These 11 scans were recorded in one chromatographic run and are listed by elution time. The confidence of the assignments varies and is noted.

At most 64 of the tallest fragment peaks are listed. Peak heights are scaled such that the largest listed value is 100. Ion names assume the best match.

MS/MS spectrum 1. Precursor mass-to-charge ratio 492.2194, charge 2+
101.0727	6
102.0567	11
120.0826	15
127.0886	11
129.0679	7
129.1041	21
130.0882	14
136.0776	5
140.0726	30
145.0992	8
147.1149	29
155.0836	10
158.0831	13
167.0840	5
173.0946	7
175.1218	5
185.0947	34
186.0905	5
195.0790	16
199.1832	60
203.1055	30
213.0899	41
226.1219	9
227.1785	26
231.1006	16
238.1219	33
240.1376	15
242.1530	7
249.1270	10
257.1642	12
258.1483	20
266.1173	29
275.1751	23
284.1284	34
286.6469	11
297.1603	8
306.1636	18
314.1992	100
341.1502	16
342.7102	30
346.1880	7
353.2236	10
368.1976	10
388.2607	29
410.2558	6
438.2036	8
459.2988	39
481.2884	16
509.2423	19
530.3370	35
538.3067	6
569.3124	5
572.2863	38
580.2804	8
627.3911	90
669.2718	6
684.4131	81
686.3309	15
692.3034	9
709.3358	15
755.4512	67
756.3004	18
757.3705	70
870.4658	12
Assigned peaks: {"147.1149": "y1+", "756.3004": "y6+", "130.0882": "y1-NH3+", "297.1603": "b4-H2O+"}
Top candidate: GGLSDEM[Oxidation]MK, 50%; or GGLSDEMM[Oxidation]K, 40%
Too few site-determining ions to place the modification firmly.

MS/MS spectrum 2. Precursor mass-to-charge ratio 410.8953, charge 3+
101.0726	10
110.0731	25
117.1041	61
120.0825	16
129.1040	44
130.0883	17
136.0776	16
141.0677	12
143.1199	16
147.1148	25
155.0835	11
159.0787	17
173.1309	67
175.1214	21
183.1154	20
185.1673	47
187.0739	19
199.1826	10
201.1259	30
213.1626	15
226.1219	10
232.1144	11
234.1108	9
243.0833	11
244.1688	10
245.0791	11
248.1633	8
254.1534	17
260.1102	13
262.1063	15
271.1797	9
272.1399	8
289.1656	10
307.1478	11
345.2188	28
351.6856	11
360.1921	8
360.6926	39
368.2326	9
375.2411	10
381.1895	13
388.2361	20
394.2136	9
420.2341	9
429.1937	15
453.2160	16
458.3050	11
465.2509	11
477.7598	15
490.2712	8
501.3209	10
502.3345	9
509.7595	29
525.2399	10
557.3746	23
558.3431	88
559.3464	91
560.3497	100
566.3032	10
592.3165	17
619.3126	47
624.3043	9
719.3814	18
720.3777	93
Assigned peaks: {"147.1148": "y1+", "525.2399": "y5+", "624.3043": "y6+", "381.1895": "y7++", "453.2160": "y9++", "509.7595": "y10++", "566.3032": "y11++", "213.1626": "b2+", "129.1040": "y1-H2O+", "130.0883": "y1-NH3+", "477.7598": "y10-CH4SO++", "388.2361": "b8-H2O++", "185.1673": "a2+", "110.0731": "immonium H"}
Top candidate: VLLGSHVSM[Oxidation]SGK, 75%; or VLIGSHVSM[Oxidation]SGK, 10%
I/L variants: identical fragment masses.

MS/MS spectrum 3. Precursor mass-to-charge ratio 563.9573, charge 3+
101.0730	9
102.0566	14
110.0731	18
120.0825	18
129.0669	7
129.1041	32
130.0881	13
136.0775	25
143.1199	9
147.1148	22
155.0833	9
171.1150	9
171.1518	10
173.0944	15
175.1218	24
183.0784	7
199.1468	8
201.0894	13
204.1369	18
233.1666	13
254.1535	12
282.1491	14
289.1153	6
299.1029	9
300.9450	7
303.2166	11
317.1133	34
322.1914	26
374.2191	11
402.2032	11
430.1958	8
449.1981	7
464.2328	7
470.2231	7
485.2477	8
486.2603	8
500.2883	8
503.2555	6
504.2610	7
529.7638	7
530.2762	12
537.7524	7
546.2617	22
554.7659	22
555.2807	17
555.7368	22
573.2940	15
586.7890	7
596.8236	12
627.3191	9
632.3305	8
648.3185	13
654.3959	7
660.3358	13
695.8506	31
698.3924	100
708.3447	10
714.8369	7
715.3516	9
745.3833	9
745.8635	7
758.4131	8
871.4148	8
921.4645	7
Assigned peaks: {"147.1148": "y1+", "573.2940": "y5+", "758.4131": "y7+", "921.4645": "y8+", "586.7890": "y10++", "660.3358": "y11++", "695.8506": "y12++", "464.2328": "y12+++", "745.3833": "y13++", "201.0894": "b2+", "129.1041": "y1-H2O+", "130.0881": "y1-NH3+", "555.2807": "y5-H2O+", "183.0784": "b2-H2O+", "282.1491": "b3-H2O+", "102.0566": "a1+", "173.0944": "a2+", "470.2231": "int. AFNH", "110.0731": "immonium H", "120.0825": "immonium F", "136.0775": "immonium Y"}
Top candidate: EAVAFNHYGKPEAEK, 90%

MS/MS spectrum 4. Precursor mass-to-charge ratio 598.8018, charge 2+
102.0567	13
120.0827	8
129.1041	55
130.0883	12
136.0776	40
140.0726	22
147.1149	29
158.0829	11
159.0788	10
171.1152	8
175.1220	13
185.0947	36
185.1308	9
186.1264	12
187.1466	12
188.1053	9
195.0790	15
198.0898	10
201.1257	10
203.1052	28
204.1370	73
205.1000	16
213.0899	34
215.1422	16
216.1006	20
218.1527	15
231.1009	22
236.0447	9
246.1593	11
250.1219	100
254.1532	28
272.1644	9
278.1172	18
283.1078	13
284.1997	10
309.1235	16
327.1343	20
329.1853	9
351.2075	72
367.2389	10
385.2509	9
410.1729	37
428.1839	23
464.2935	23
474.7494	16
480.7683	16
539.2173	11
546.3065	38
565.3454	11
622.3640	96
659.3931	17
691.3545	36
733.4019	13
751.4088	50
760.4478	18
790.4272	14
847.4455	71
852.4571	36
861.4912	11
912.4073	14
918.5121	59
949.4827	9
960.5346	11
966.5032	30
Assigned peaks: {"147.1149": "y1+", "204.1370": "y2+", "351.2075": "y3+", "464.2935": "y4+", "565.3454": "y5+", "622.3640": "y6+", "751.4088": "y7+", "852.4571": "y8+", "966.5032": "y9+", "231.1009": "b2+", "129.1041": "y1-H2O+", "130.0883": "y1-NH3+", "186.1264": "y2-H2O+", "733.4019": "y7-H2O+", "949.4827": "y9-NH3+", "474.7494": "y9-H2O++", "213.0899": "b2-H2O+", "327.1343": "b3-H2O+", "428.1839": "b4-H2O+", "102.0567": "a1+", "203.1052": "a2+", "254.1532": "int. GTL-H2O", "272.1644": "int. GTL", "120.0827": "immonium F"}
Top candidate: ETNTEGTLFGK, 99%

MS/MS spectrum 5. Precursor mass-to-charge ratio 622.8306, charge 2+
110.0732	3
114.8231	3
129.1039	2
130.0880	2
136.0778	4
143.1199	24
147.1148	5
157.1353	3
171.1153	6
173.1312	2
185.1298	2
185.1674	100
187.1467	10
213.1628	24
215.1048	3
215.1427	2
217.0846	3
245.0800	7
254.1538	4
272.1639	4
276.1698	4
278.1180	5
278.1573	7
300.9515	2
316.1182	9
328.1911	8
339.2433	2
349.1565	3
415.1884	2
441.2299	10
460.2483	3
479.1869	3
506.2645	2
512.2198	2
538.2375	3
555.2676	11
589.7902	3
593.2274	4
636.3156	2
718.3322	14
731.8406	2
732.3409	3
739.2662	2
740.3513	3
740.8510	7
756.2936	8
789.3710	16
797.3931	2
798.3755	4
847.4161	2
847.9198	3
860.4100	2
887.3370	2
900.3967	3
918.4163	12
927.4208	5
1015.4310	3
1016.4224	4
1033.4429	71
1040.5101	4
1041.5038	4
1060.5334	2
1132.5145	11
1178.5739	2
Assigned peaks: {"147.1148": "y1+", "460.2483": "y4+", "860.4100": "y8+", "1060.5334": "y10+", "185.1298": "b2+", "272.1639": "b3+", "129.1039": "y1-H2O+", "130.0880": "y1-NH3+", "254.1538": "b3-H2O+", "157.1353": "a2+"}
Top candidate: ALSIDGVEPTDK, 90%
Likely co-fragmented peptide: LVDEAYNYMK, charge 2, m/z 623.30; its peaks: b2+ 213.1628, y2+ 278.1573, b3+ 328.1911, y4+ 555.2676, y5+ 718.3322, y6+ 789.3710, y7+ 918.4163, y8+ 1033.4429, y9+ 1132.5145

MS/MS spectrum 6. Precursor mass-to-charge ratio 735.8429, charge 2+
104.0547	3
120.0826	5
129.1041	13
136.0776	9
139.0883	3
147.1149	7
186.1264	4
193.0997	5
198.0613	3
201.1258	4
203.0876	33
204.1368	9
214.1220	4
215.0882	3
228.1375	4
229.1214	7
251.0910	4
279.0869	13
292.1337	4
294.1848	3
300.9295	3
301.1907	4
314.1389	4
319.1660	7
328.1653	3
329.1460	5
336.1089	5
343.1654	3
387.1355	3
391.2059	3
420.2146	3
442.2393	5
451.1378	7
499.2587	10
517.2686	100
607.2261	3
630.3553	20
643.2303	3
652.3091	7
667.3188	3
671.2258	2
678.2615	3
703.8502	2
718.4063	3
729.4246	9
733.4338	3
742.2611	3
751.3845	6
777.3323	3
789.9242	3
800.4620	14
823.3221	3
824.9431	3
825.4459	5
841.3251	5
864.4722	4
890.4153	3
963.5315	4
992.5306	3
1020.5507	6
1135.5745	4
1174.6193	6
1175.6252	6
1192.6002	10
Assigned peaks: {"147.1149": "y1+", "204.1368": "y2+", "319.1660": "y3+", "420.2146": "y4+", "517.2686": "y5+", "630.3553": "y6+", "729.4246": "y7+", "800.4620": "y8+", "963.5315": "y9+", "1020.5507": "y10+", "1135.5745": "y11+", "1192.6002": "y12+", "279.0869": "b2+", "336.1089": "b3+", "451.1378": "b4+", "671.2258": "b6+", "742.2611": "b7+", "129.1041": "y1-H2O+", "186.1264": "y2-H2O+", "499.2587": "y5-H2O+", "215.0882": "b2-CH4SO+", "387.1355": "b4-CH4SO+", "607.2261": "b6-CH4SO+", "678.2615": "b7-CH4SO+", "777.3323": "b8-CH4SO+", "823.3221": "b8-H2O+", "890.4153": "b9-CH4SO+", "251.0910": "a2+", "643.2303": "a6+", "292.1337": "int. GYA", "314.1389": "int. PTD", "391.2059": "int. GYAV", "104.0547": "immonium M", "136.0776": "immonium Y"}
Top candidate: M[Oxidation]MGDGYAVIPTDGK, 65%; or MM[Oxidation]GDGYAVIPTDGK, 35%
Too few site-determining ions to place the modification firmly.
Likely co-fragmented peptide: EGYQQLVAENYR, charge 2, m/z 735.37; its peaks: y5+ 652.3091, y6+ 751.3845, y7+ 864.4722, y8+ 992.5306

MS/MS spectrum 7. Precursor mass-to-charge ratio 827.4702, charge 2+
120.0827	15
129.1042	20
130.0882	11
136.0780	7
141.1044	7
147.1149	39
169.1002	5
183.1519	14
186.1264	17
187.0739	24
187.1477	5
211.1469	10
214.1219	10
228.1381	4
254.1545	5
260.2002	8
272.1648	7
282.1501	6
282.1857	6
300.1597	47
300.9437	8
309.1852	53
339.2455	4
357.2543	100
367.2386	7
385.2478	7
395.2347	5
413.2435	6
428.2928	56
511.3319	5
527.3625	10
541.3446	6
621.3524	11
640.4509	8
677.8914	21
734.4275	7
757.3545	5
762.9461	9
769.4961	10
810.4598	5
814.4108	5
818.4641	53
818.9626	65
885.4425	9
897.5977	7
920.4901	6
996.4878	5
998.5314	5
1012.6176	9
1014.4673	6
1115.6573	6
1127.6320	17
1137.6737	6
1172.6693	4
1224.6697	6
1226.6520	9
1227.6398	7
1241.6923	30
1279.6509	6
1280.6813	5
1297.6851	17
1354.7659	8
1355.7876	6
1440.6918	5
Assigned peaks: {"147.1149": "y1+", "260.2002": "y2+", "357.2543": "y3+", "428.2928": "y4+", "527.3625": "y5+", "640.4509": "y6+", "769.4961": "y7+", "385.2478": "y7++", "897.5977": "y8+", "1012.6176": "y9+", "1241.6923": "y11+", "621.3524": "y11++", "1354.7659": "y12+", "677.8914": "y12++", "734.4275": "y13++", "762.9461": "y14++", "187.0739": "b2+", "300.1597": "b3+", "413.2435": "b4+", "885.4425": "b8+", "1226.6520": "b11+", "1297.6851": "b12+", "129.1042": "y1-H2O+", "130.0882": "y1-NH3+", "339.2455": "y3-H2O+", "1224.6697": "y11-NH3+", "282.1501": "b3-H2O+", "395.2347": "b4-H2O+", "272.1648": "a3+", "818.4641": "precursor-H2O++", "141.1044": "int. AP-CO", "169.1002": "int. AP", "183.1519": "int. PI-CO", "211.1469": "int. PI", "228.1381": "int. LN", "282.1857": "int. API", "818.9626": "precursor-H2O++ M+1"}
Top candidate: EGLLNDDKELVAPIK, 99%

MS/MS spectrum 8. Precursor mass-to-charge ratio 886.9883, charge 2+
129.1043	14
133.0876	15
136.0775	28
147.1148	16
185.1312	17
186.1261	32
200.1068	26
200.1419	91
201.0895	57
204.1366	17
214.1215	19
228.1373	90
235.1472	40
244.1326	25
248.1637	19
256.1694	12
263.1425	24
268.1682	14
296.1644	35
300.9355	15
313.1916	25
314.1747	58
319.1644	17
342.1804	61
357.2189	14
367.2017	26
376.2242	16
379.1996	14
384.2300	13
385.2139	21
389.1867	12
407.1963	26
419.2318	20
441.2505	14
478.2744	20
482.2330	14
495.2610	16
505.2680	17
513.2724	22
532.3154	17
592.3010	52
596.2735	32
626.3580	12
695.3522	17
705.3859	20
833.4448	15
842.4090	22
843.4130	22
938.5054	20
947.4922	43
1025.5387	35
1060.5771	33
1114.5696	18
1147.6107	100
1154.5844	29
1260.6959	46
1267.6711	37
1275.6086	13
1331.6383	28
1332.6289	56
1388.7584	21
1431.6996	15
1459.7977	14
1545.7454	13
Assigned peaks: {"147.1148": "y1+", "248.1637": "y2+", "376.2242": "y3+", "505.2680": "y4+", "592.3010": "y5+", "705.3859": "y6+", "833.4448": "y7+", "947.4922": "y8+", "1060.5771": "y9+", "1147.6107": "y10+", "1260.6959": "y11+", "1388.7584": "y12+", "1459.7977": "y13+", "201.0895": "b2+", "314.1747": "b3+", "385.2139": "b4+", "513.2724": "b5+", "626.3580": "b6+", "129.1043": "y1-H2O+", "296.1644": "b3-H2O+", "367.2017": "b4-H2O+", "495.2610": "b5-H2O+", "357.2189": "a4+", "256.1694": "int. ALA", "313.1916": "int. LAQ", "384.2300": "int. ALAQ"}
Top candidate: EALAQLSLNQLSEQTK, 99%
Likely co-fragmented peptide: VYSGVLESGSYVLNASK, charge 2, m/z 886.97; its peaks: b2+ 263.1425, b4+ 407.1963, y4+ 419.2318, y5+ 532.3154, y9+ 938.5054, y10+ 1025.5387, y11+ 1154.5844, y12+ 1267.6711

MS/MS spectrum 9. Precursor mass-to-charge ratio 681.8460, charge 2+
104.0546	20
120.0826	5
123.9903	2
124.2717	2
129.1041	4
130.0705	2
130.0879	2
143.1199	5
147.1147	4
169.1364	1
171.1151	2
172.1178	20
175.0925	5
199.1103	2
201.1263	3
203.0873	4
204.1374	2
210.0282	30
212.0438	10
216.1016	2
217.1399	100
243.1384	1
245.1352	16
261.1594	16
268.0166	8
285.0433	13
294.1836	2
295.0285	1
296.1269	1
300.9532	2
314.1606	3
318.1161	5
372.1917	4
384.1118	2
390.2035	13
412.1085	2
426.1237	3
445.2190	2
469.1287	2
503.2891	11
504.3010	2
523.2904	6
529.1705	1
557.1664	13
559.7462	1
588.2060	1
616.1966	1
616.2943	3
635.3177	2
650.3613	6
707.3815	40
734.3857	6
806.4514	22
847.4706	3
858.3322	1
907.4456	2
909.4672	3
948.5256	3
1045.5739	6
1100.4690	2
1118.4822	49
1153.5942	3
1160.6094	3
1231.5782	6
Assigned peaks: {"147.1147": "y1+", "635.3177": "y5+", "734.3857": "y6+", "847.4706": "y7+", "948.5256": "y8+", "1045.5739": "y9+", "523.2904": "y9++", "1160.6094": "y10+", "203.0873": "b2+", "318.1161": "b3+", "129.1041": "y1-H2O+", "130.0879": "y1-NH3+", "175.0925": "a2+", "104.0546": "immonium M"}
Top candidate: MADPTIVEEVMK, 90%

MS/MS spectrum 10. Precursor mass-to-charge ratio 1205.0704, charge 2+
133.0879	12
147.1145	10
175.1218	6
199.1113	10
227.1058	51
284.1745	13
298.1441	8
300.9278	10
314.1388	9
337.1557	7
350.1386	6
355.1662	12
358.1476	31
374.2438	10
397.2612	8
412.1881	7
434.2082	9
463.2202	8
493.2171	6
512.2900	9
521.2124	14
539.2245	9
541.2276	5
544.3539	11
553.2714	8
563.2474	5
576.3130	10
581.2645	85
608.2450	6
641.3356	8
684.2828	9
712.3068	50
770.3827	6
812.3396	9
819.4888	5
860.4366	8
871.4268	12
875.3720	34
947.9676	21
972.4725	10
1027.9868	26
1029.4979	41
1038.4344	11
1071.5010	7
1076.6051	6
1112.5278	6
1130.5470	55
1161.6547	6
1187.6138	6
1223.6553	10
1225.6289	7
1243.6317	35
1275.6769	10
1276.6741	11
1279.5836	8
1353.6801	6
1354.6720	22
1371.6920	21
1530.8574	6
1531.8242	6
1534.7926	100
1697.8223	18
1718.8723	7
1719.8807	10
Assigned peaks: {"147.1145": "y1+", "284.1745": "y2+", "397.2612": "y3+", "512.2900": "y4+", "641.3356": "y5+", "770.3827": "y6+", "871.4268": "y7+", "972.4725": "y8+", "1029.4979": "y9+", "1130.5470": "y10+", "1243.6317": "y11+", "1371.6920": "y12+", "1697.8223": "y14+", "1027.9868": "y17++", "1071.5010": "y18++", "355.1662": "b4+", "581.2645": "b6+", "712.3068": "b7+", "875.3720": "b8+", "1038.4344": "b9+", "1279.5836": "b11+", "1112.5278": "y10-H2O+", "1225.6289": "y11-H2O+", "1353.6801": "y12-H2O+", "1354.6720": "y12-NH3+", "337.1557": "b4-H2O+", "434.2082": "b5-H2O+", "563.2474": "b6-H2O+", "553.2714": "a6+", "199.1113": "int. PE-CO", "227.1058": "int. PE", "314.1388": "int. SPE", "358.1476": "int. PEM", "521.2124": "int. PEMY", "684.2828": "int. PEMYY", "812.3396": "int. PEMYYQ"}
Top candidate: [Gln->pyro-Glu]-QGVSPEMYYQLTGTTEEDLHK, 99%

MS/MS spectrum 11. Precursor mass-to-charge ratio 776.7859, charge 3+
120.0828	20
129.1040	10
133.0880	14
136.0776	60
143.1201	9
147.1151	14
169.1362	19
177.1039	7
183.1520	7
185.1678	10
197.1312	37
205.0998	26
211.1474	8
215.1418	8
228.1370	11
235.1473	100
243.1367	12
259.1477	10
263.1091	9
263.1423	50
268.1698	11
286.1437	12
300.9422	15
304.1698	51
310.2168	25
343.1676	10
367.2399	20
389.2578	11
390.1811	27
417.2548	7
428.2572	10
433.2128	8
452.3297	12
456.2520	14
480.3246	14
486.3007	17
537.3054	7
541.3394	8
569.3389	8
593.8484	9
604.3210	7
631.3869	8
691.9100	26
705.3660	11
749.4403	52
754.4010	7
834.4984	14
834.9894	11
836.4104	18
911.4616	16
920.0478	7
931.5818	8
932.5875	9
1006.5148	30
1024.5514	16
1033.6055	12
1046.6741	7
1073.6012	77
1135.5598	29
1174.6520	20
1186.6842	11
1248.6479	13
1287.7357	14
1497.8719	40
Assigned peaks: {"147.1151": "y1+", "631.3869": "y5+", "1174.6520": "y10+", "1287.7357": "y11+", "1497.8719": "y13+", "749.4403": "y13++", "834.4984": "y15++", "1033.6055": "y19++", "263.1423": "b2+", "129.1040": "y1-H2O+", "691.9100": "y12-H2O++", "235.1473": "a2+", "228.1370": "int. GIG", "286.1437": "int. LDG", "343.1676": "int. DGIG", "136.0776": "immonium Y"}
Top candidate: YVLDGIGLPILSDDLIENIKK, 90%
Likely co-fragmented peptide: GLPVLPTEFLPELK, charge 2, m/z 776.97; its peaks: b3+ 268.1698, b4+ 367.2399, b5+ 480.3246, y4+ 486.3007, y9+ 1073.6012, y10+ 1186.6842

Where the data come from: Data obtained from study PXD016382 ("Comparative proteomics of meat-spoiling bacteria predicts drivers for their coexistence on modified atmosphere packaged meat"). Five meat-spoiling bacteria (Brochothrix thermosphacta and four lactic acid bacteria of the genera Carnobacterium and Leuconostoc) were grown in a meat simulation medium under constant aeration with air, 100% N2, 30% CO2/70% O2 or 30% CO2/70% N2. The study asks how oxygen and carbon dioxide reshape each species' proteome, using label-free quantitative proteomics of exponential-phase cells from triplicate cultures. Recorded for this sample: material: bacterial cells; medium: meat simulation medium; time: exponential growth phase. The peptides come from proteins digested with trypsin. Spectra were acquired by HCD fragmentation; the instrument was Q Exactive HF-X.